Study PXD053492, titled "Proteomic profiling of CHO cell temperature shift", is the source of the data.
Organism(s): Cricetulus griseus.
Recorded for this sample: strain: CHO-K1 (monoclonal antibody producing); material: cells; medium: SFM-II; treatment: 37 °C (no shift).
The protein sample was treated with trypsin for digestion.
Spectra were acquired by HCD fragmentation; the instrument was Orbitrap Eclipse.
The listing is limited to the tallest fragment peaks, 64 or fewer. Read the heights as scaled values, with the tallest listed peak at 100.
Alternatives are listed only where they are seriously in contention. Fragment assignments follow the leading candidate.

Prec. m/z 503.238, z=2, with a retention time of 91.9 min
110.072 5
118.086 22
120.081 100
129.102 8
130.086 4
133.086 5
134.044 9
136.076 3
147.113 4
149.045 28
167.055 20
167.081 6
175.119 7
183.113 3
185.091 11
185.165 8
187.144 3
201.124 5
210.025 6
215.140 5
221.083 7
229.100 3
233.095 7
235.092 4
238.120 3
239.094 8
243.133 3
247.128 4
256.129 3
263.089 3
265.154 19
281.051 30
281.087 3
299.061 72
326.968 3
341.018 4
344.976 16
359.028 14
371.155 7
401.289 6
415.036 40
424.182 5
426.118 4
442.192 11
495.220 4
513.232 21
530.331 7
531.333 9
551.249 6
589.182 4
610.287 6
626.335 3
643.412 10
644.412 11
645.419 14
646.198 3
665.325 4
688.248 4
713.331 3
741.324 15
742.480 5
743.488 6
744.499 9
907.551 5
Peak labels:
118.09	y(1)
265.15	y(2)
256.13	b(3)
442.19	b(5)
513.23	b(6)
610.29	b(7)
741.32	b(8)
238.12	b(3)-H2O
424.18	b(5)-H2O
495.22	b(6)-H2O
713.33	a(8)
371.16	internal-PSAD
120.08	F immonium
Candidates, best first:
1. APSADAPMFV	firm
Chemical formula: C45H68N10O14S | Theoretical neutral mass: 1004.4637 Da | Intensity explained: 32% | Bond coverage: 6 of 9 | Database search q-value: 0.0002 | Neutral mass: 1004.461 Da | Cleavage: one end was not made by the enzyme